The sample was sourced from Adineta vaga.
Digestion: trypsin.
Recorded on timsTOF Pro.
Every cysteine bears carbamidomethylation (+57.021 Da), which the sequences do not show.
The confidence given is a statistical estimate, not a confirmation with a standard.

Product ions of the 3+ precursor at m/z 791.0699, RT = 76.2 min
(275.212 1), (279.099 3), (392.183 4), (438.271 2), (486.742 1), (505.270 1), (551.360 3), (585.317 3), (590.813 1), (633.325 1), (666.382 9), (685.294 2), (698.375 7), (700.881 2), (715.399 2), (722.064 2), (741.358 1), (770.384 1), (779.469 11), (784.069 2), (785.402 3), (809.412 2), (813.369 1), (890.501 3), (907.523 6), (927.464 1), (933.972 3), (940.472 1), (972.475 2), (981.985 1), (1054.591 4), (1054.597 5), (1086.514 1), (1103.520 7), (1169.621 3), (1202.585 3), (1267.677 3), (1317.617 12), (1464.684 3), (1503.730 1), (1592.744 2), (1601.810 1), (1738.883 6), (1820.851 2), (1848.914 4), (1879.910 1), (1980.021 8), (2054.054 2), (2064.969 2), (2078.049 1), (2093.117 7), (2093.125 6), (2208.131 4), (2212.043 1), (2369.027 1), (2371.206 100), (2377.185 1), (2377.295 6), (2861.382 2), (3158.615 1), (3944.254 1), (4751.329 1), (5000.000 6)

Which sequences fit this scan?
  YDLLQHTTMVDFQLDIYKK, probability 0.99

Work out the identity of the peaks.
275.212 = y2+, 438.271 = y3+, 551.360 = y4+, 666.382 = y5+, 779.469 = y6+, 907.523 = y7+, 1054.591 = y8+, 1169.621 = y9+, 585.317 = y9++, 1601.810 = y13+, 1738.883 = y14+, 933.972 = y15++, 1980.021 = y16+, 2093.117 = y17+, 698.375 = y17+++, 2208.131 = y18+, 279.099 = b2+, 392.183 = b3+, 505.270 = b4+, 633.325 = b5+, 770.384 = b6+, 972.475 = b8+, 486.742 = b8++, 1103.520 = b9+, 1202.585 = b10+, 1317.617 = b11+, 1464.684 = b12+, 1592.744 = b13+, 1820.851 = b15+, 890.501 = y7-NH3+, 1848.914 = y15-H2O+, 785.402 = precursor-NH3+++, 2371.206 = precursor+